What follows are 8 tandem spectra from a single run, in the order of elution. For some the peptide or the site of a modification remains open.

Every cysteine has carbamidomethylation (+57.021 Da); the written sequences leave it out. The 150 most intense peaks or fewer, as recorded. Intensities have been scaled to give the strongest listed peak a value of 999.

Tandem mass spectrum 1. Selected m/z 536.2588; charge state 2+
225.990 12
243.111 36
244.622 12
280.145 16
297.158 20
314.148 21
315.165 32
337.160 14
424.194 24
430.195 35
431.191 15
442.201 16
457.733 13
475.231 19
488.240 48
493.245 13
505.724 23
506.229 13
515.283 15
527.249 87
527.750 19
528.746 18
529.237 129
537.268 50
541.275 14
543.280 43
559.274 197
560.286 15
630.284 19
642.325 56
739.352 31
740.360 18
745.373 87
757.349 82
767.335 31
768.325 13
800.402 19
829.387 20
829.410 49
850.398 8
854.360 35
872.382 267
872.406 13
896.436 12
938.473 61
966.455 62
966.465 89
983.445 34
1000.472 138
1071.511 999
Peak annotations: y2 = 243.11; y3 = 314.15; y4 = 442.20; y5 = 529.24; y6 = 642.33; y7 = 757.35; y8 = 872.38; y9 = 1000.47; b3 = 315.17; b4 = 430.20; b5 = 543.28; b8 = 829.41; b9 = 966.47; y4-H2O = 424.19; y7-H2O = 739.35; y8-H2O = 854.36; y9-NH3 = 983.45; b3-H2O = 297.16; b9-NH3 2+ = 475.23; a5 = 515.28; a9 = 938.47; prec-H2O 2+ = 527.25; prec = 1071.51; prec-H2O 2+ iso1 = 527.75; y7-H2O iso1 = 740.36
Leading candidate: AKDDISQAHS (99%)
Modified residues: none | Theoretical neutral mass: 1070.4993 Da | Observed mass: 1070.503 Da

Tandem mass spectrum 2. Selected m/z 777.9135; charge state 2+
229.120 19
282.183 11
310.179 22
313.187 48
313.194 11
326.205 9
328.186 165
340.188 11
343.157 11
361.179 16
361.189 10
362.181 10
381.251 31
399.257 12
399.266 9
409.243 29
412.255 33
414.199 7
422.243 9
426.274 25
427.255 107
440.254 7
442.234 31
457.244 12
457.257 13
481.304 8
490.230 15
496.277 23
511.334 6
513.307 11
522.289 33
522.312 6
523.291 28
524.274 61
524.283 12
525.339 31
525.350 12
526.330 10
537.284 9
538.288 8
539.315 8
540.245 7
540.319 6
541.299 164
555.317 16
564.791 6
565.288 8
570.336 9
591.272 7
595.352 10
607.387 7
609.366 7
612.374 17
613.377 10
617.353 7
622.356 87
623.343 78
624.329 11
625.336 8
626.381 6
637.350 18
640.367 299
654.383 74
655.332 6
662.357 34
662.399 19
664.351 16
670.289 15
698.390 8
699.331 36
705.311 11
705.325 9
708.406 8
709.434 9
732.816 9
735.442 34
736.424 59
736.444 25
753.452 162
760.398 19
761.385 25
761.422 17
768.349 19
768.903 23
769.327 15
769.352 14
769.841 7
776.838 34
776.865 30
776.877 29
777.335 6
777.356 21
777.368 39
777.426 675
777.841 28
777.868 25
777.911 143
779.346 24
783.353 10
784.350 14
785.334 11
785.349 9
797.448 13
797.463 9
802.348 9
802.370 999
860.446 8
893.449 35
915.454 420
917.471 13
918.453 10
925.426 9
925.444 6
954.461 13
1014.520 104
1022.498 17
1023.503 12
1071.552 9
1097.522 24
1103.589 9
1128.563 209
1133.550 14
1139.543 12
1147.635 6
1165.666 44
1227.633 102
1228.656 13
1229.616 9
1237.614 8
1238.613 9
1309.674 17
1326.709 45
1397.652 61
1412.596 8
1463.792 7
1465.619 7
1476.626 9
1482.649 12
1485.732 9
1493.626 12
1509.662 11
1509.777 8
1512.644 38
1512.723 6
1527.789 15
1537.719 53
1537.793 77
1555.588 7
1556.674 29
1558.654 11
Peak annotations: y3 = 361.18; y4 = 490.23; y5 = 591.27; y6 = 705.31; y7 = 802.37; y8 = 915.45; y9 = 1014.52; y10 = 1128.56; y10 2+ = 564.79; y11 = 1227.63; y12 = 1326.71; b2 = 229.12; b3 = 328.19; b4 = 427.26; b5 = 541.30; b6 = 640.37; b7 = 753.45; y7-H2O = 784.35; y7-NH3 = 785.33; y12-NH3 = 1309.67; y12-NH3 2+ = 655.33; b3-H2O = 310.18; b4-H2O = 409.24; b5-NH3 = 524.27; b6-H2O = 622.36; b6-NH3 = 623.34; b7-H2O = 735.44; b7-NH3 = 736.42; a5 = 513.31; a6 = 612.37; prec-H2O 2+ = 768.90; prec 2+ = 777.91; int(VVN) = 313.19; int(VVVN) = 412.26; int(VNVI) = 426.27; y10 2+ iso1 = 565.29; a6 iso1 = 613.38; b7-H2O iso1 = 736.44; y7-H2O iso1 = 785.35
Leading candidate: EVVVNVIPNTEGER (99%)
Modified residues: none | Theoretical neutral mass: 1553.8049 Da | Observed mass: 1553.812 Da

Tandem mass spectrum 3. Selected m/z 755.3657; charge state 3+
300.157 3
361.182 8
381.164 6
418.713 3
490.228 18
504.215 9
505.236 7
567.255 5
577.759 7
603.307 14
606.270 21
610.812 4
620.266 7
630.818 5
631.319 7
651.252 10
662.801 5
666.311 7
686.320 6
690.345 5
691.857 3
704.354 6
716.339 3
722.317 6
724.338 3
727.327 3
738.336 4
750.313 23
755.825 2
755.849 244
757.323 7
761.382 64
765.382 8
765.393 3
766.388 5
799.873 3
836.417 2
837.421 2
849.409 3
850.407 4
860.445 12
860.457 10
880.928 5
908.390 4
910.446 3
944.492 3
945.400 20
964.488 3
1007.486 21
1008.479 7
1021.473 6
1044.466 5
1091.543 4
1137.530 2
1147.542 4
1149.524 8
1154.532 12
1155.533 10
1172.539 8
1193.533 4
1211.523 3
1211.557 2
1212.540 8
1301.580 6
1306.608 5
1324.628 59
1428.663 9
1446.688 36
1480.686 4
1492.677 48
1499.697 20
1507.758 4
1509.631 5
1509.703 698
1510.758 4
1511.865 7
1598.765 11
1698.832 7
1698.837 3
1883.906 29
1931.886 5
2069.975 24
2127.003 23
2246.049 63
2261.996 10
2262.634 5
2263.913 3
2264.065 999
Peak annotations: y5 = 505.24; y6 = 620.27; y7 = 757.32; y9 = 945.40; y10 = 1044.47; y11 = 1172.54; y13 = 1428.66; y14 = 1499.70; y15 = 1598.77; y15 2+ = 799.87; y16 2+ = 849.41; y17 = 1883.91; y18 = 2069.98; y19 = 2127.00; b3 = 381.16; b4 = 567.26; b5 = 666.31; b6 = 765.38; b7 = 836.42; b7 2+ = 418.71; b8 = 964.49; b10 2+ = 610.81; b13 = 1507.76; b17 = 1931.89; y11-H2O = 1154.53; y11-H2O 2+ = 577.76; prec = 2264.07; b6 iso1 = 766.39; b7 iso1 = 837.42; y11-H2O iso1 = 1155.53
Leading candidate: HGWWVVAQQQVTSHN[Deamidated]GDASR (65%)
Observed mass: 2263.075 Da

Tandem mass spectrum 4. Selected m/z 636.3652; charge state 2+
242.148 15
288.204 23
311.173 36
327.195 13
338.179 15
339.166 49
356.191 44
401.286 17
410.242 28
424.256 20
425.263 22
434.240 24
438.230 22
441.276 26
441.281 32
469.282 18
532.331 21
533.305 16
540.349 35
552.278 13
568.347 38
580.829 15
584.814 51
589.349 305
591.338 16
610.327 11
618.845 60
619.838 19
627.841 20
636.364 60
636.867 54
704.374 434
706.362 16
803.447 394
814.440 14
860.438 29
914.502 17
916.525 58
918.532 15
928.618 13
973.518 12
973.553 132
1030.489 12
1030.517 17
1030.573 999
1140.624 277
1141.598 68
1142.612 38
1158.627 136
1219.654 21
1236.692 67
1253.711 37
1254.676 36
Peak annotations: y2 = 288.20; y3 = 401.29; y4 = 532.33; y5 = 589.35; y6 = 704.37; y7 = 803.45; y8 = 916.53; y9 = 973.55; y10 = 1030.57; y11 = 1158.63; b2 = 242.15; b4 = 356.19; b5 = 469.28; b6 = 568.35; y11-H2O = 1140.62; y11-NH3 = 1141.60; b4-H2O = 338.18; b4-NH3 = 339.17; a5 = 441.28; a6 = 540.35; prec-NH3 2+ = 627.84; prec 2+ = 636.36; prec 2+ iso1 = 636.87
Leading candidate: LQGGLVDGMILR (99%)
Modified residues: none | Theoretical neutral mass: 1270.7067 Da | Observed mass: 1270.716 Da

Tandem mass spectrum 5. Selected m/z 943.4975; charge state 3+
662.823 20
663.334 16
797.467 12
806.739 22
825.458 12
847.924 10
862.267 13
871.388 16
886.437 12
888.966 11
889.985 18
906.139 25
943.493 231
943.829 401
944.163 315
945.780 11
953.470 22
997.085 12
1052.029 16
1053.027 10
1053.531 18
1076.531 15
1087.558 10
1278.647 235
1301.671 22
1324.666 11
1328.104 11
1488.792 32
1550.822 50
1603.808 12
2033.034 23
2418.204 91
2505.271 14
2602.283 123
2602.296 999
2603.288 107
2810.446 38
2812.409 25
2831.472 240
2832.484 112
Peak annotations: y10 = 1053.53; y12 = 1278.65; y14 = 1488.79; y15 = 1603.81; y20 2+ = 1052.03; y21 2+ = 1087.56; y23 = 2418.20; y24 = 2505.27; y25 = 2602.28; y25 2+ = 1301.67; b8 = 797.47; b15 = 1550.82; b21 2+ = 1076.53; b20-H2O = 2033.03; prec 3+ = 943.49; prec 3+ iso1 = 943.83; prec 3+ iso2 = 944.16; y25 iso1 = 2603.29
Leading candidate: LIPSPFAAQGDKDPIPQTSSTGFANLR (90%)
Modified residues: none | Theoretical neutral mass: 2827.4505 Da | Observed mass: 2827.471 Da

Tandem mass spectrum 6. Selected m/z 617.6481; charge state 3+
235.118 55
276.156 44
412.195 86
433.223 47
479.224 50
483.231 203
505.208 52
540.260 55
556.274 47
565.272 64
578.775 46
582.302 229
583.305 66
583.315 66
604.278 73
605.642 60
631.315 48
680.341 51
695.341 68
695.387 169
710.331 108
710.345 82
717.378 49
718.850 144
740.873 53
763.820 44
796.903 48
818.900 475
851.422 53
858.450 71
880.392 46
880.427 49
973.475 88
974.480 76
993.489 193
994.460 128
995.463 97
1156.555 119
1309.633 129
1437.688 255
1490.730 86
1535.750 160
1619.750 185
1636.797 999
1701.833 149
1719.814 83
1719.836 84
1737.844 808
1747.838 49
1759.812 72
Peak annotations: y3 = 412.20; y4 = 483.23; y5 = 582.30; y6 = 695.39; y7 = 858.45; y8 = 973.48; y12 2+ = 718.85; y13 = 1535.75; y14 = 1636.80; y14 2+ = 818.90; y15 = 1737.84; b9 = 993.49; b10 = 1156.56; y5-NH3 = 565.27; y12-NH3 2+ = 710.33; y15-H2O = 1719.84; y5 iso1 = 583.31; y8 iso1 = 974.48
Leading candidate: ITTVQEAIDYIVAHQQ with a sodium ion in place of a proton (+21.982 Da); the site is not settled (90%)
Observed mass: 1849.922 Da

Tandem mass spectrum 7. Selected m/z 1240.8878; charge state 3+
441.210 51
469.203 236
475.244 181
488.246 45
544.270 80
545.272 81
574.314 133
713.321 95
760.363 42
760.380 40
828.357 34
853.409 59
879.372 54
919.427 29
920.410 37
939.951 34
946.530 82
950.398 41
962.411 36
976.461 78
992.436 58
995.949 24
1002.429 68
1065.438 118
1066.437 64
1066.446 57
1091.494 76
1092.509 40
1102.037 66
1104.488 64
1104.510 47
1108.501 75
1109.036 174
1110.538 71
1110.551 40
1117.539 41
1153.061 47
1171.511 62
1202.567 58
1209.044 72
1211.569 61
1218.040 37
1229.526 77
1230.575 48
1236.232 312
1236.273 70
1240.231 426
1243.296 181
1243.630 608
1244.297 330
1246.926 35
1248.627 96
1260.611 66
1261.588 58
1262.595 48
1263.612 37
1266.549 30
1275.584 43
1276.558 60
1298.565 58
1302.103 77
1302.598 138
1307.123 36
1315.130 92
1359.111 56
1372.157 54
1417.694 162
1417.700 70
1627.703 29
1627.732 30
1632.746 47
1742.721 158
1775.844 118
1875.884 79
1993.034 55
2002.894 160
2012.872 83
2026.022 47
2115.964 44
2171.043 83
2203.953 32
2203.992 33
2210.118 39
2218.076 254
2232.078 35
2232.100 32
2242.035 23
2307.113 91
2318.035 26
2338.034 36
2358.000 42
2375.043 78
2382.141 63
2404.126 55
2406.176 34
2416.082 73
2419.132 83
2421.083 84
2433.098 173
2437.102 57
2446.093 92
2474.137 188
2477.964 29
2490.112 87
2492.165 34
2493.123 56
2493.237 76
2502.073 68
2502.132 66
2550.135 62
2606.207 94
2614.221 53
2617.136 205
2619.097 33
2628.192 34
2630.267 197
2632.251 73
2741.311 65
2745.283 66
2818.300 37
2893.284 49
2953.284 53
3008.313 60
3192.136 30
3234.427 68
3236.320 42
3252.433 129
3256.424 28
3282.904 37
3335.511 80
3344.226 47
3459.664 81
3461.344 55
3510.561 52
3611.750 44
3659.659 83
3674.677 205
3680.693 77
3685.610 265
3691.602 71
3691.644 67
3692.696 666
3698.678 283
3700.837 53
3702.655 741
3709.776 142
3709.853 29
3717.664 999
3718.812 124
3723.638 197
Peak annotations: y5 = 544.27; y8 = 920.41; y11 = 1298.57; y14 = 1627.70; y15 = 1742.72; y17 = 2002.89; y18 = 2115.96; y20 = 2318.04; y21 = 2375.04; y23 = 2617.14; y25 = 2893.28; y26 = 3008.31; y28 = 3252.43; b5 = 469.20; b7 = 713.32; b8 = 828.36; b10 = 1104.51; b29 = 3234.43; y21-NH3 = 2358.00; y29-H2O = 3335.51; a5 = 441.21
Leading candidate: VN[Ammonia-loss]GNTPFDYINQGDSIFLDNSQQYSDFNGPNEK (20%) or VNGN[Ammonia-loss]TPFDYINQGDSIFLDNSQQYSDFNGPNEK (20%)
Observed mass: 3719.642 Da

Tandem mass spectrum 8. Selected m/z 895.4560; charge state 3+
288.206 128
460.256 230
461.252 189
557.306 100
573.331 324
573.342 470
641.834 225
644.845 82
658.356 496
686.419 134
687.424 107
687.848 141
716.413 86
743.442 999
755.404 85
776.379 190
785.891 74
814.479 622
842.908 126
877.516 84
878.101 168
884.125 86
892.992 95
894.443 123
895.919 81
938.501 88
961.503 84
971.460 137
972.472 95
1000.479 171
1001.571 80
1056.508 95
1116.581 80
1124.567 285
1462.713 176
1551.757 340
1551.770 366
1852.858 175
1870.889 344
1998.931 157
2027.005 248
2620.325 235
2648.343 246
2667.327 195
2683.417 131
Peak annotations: y2 = 288.21; y4 = 460.26; y5 = 573.33; y6 = 686.42; y7 = 743.44; y8 = 814.48; y13 2+ = 687.85; y19 = 2027.01; b5 = 557.31; b6 = 658.36; b7 = 755.40; b11 = 1124.57; b17 = 1870.89; b19 = 1998.93; b15-H2O = 1551.76; b17-H2O = 1852.86; y6 iso1 = 687.42
Leading candidate: LPAFQTPPSQGWSTADWAGIIGDIR (90%)
Modified residues: none | Theoretical neutral mass: 2683.3395 Da | Observed mass: 2683.346 Da

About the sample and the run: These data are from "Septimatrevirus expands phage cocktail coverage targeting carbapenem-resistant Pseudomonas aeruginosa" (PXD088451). Proteins extracted in SDT buffer at 95°C, FASP digestion with trypsin, peptides extracted with formic acid/acetonitrile into PEG-preloaded vials; nanoLC (RSLC, 2-column, 108 min) DDA on timsTOF HT. Peptides were generated by digestion with trypsin. The peptides were measured on timsTOF HT.